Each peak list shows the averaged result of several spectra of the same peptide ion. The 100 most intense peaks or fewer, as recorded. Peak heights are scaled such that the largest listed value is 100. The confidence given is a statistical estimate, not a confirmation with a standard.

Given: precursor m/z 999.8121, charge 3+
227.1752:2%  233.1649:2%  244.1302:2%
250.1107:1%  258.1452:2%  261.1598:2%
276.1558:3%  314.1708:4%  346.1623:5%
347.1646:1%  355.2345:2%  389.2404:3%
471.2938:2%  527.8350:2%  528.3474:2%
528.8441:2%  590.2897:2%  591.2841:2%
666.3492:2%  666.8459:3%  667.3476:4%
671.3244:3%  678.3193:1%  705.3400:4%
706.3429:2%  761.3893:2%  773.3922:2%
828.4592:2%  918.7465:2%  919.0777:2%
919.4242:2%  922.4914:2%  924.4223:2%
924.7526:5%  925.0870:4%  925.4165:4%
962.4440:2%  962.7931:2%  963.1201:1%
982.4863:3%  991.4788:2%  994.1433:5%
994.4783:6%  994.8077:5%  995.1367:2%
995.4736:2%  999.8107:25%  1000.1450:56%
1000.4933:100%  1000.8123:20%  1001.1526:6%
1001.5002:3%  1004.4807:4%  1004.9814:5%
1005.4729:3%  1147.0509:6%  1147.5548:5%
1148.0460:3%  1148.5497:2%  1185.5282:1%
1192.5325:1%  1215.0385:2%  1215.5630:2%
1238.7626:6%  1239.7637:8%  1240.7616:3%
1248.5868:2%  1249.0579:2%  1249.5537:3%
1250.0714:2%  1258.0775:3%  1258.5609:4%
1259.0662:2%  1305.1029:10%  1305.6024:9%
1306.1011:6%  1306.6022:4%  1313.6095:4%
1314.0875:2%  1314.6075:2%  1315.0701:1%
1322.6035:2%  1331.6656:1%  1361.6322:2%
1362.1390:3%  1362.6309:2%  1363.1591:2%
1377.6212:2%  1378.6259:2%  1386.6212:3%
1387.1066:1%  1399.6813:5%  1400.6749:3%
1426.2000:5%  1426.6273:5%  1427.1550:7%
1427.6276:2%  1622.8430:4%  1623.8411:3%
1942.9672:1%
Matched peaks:
m/z 276.1558: y2
m/z 389.2404: y3
m/z 705.3400: y6
m/z 1004.4807: y17²⁺
m/z 1258.0775: y22²⁺
m/z 924.4223: y24³⁺
m/z 227.1752: b2
m/z 355.2345: b3
m/z 1147.0509: b20²⁺
m/z 1305.1029: b23²⁺
m/z 1361.6322: b24²⁺
m/z 258.1452: y2-H2O
m/z 244.1302: y4-NH3²⁺
m/z 1249.0579: y22-H2O²⁺
m/z 1313.6095: y23-NH3²⁺
m/z 1377.6212: y24-NH3²⁺
m/z 994.1433: prec-NH3³⁺
m/z 999.8107: prec³⁺
m/z 706.3429: y6+i
m/z 924.7526: y24³⁺+i
m/z 925.0870: y24³⁺+2i
m/z 925.4165: y24³⁺+3i
m/z 994.4783: prec-NH3³⁺+i
m/z 994.8077: prec-NH3³⁺+2i
m/z 995.1367: prec-NH3³⁺+3i
m/z 1000.1450: prec³⁺+i
m/z 1000.4933: prec³⁺+2i
m/z 1000.8123: prec³⁺+3i
m/z 1004.9814: y17²⁺+i
m/z 1005.4729: y17²⁺+2i
m/z 1147.5548: b20²⁺+i
m/z 1148.0460: b20²⁺+2i
m/z 1148.5497: b20²⁺+3i
m/z 1249.5537: y22-H2O²⁺+i
m/z 1250.0714: y22-H2O²⁺+2i
m/z 1258.5609: y22²⁺+i
m/z 1259.0662: y22²⁺+2i
m/z 1305.6024: b23²⁺+i
m/z 1306.1011: b23²⁺+2i
m/z 1306.6022: b23²⁺+3i
m/z 1362.1390: b24²⁺+i
m/z 1362.6309: b24²⁺+2i
Candidates:
1. LLQQSGTFDSRAETQERVMDSNDLEK 90%
Formula: C123H201N37O48S; Matched intensity: 69%; Cleavages seen: 7 of 25; Taxon: Escherichia coli; Order taken from the database: S5-D9, S10-D20, S21-D23, E25-K26

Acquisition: Derived from Escherichia coli. Fragmentation: HCD.